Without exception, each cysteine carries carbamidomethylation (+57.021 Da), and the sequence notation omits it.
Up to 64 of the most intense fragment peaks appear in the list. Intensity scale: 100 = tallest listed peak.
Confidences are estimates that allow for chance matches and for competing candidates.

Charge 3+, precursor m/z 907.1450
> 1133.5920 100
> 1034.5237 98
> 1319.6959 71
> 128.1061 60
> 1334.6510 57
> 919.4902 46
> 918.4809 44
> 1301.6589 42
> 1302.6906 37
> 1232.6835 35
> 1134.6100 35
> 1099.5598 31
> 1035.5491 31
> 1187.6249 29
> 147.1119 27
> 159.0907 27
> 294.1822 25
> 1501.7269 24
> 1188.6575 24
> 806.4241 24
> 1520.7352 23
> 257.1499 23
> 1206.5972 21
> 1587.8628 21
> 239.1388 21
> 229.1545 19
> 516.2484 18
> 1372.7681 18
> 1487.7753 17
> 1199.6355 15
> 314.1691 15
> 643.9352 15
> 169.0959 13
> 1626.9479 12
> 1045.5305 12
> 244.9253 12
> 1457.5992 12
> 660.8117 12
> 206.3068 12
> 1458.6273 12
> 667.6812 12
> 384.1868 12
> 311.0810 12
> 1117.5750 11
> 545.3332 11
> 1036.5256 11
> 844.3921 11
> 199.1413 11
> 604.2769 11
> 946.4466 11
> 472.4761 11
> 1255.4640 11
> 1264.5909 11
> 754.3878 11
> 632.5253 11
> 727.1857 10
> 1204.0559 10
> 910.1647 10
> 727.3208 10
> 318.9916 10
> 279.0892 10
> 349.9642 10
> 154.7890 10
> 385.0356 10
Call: [Acetyl]-LTGMAFRVPTANVSVVDLTCRLEK
Certainty: 0.99
Bonds covered: 14 of 23; Neutral mass: 2718.413 Da; Residues whose order the peaks leave open: L1-T2, M4-A5, F6-V8, P9-A11, T19-C20, R21-E23
Fragment annotation:
- 128.1061: a1
- 147.1119: y1
- 199.1413: internal VV
- 229.1545: a2
- 239.1388: b2-H2O
- 257.1499: b2
- 314.1691: b3
- 384.1868: internal PTAN
- 516.2484: b5
- 545.3332: y4
- 806.4241: y6
- 918.4809: b8
- 919.4902: y7
- 1034.5237: y8
- 1099.5598: b10-NH3
- 1133.5920: y9
- 1187.6249: b11
- 1232.6835: y10
- 1301.6589: b12
- 1302.6906: y11-NH3
- 1319.6959: y11
- 1487.7753: b14

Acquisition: The sample was sourced from Homo sapiens. Protease for the digest: trypsin. Acquired with HCD fragmentation.